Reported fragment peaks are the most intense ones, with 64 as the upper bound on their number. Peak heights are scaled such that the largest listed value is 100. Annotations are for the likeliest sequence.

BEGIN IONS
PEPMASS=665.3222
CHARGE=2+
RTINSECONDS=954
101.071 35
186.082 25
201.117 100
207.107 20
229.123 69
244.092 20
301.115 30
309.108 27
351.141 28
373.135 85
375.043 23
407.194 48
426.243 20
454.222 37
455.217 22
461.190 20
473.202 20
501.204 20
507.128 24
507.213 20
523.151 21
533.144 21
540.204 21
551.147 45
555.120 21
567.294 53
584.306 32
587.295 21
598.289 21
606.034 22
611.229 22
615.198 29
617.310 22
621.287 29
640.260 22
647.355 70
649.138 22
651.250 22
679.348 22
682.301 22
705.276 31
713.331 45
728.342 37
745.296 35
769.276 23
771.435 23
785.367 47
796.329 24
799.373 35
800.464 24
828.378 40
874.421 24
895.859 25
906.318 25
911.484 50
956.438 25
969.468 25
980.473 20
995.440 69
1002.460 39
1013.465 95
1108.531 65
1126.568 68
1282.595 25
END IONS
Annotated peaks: imm Q (101.071); a2 (201.117); b2 (229.123); int DQG (301.115); int EDQ (373.135); b6-NH3 (567.294); b6 (584.306); y6 (617.310); b7 (713.331); y7-H2O (728.342); y8-H2O (799.373); b8 (828.378); y9 (874.421); b9 (956.438); b10-H2O (995.440); y10 (1002.460); b10 (1013.465); b11-H2O (1108.531); b11 (1126.568)
Peptide matches:
1. DIVQGAEDQGIQG, probability 0.99
Modified residues: none; Calculated monoisotopic mass: 1328.6208 Da; Mass error: +6.8 ppm; Share of listed intensity explained: 45%; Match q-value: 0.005

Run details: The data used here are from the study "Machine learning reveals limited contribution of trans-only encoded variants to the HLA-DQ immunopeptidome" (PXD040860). Taxon: Homo sapiens. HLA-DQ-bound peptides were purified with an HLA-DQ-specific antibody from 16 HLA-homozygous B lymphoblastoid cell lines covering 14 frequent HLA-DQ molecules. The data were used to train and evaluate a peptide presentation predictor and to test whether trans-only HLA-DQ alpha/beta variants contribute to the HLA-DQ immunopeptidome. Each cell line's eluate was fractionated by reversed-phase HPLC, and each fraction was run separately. HLA-DQ affinity purification with SPVL3 antibody from cell pellets, acid elution, offline C18 RP-HPLC fractionation at pH 2 (2-min fractions), with iRT peptides added; nanoLC C18 gradient, TripleTOF 5600, positive mode IDA with CID. Sample details: run type: fraction series; strain: IHW09063; material: HLA-homozygous B lymphoblastoid cells; medium: RPMI with 15% fetal bovine serum and sodium pyruvate; extract: HLA-DQ-bound peptides (SPVL3 antibody affinity eluate); fraction: RP-HPLC fraction 17. Protease treatment was omitted before the peptides were measured. The spectra were recorded on TripleTOF 5600.